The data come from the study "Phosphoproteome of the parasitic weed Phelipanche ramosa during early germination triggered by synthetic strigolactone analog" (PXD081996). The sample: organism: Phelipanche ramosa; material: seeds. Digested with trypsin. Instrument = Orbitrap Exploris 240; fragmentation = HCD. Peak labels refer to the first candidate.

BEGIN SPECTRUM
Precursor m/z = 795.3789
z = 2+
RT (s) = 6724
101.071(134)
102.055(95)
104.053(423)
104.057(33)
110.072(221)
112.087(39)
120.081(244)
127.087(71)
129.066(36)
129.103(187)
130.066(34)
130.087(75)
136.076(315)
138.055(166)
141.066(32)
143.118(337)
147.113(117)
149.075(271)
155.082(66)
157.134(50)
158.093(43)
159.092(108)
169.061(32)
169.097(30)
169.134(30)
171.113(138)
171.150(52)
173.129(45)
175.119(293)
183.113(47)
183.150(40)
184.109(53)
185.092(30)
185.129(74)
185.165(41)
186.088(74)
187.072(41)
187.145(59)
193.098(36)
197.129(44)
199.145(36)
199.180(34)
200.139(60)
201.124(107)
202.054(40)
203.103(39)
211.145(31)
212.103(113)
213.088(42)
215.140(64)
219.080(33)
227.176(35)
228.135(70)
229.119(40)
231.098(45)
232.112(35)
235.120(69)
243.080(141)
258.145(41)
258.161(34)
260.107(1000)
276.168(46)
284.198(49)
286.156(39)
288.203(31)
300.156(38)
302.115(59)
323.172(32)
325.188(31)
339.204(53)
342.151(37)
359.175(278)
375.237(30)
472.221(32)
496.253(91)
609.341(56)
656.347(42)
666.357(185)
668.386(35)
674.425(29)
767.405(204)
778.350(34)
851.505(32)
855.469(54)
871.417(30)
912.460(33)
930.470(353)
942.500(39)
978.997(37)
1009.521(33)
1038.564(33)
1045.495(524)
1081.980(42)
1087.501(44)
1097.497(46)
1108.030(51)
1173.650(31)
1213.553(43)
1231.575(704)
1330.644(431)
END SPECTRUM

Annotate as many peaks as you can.
* 101.071 = Imm-Q
* 104.053 = Imm-M
* 112.087 = Imm-R-17
* 136.076 = Imm-Y
* 143.118 = internal-GL-28
* 158.093 = y_1-17
* 159.092 = Imm-W
* 171.113 = internal-GL
* 175.119 = y_1
* 200.139 = internal-QV-28
* 228.135 = internal-QV
* 232.112 = a_2
* 243.080 = b_2-17
* 258.161 = internal-VW-28
* 260.107 = b_2
* 276.168 = y_2
* 286.156 = internal-VW
* 302.115 = internal-WD
* 342.151 = b_3-17
* 359.175 = b_3
* 496.253 = y_4
* 609.341 = y_5
* 666.357 = y_6
* 767.405 = y_7
* 912.460 = y_8-18
* 930.470 = y_8
* 1045.495 = y_9
* 1231.575 = y_10
* 1330.644 = y_11

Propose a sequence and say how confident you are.
1) MQVWDYTGLGYTR - near certain

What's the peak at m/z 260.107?
For m/z 260.107, the assignment is b_2: the first 2 residues (MQ), charge 1+.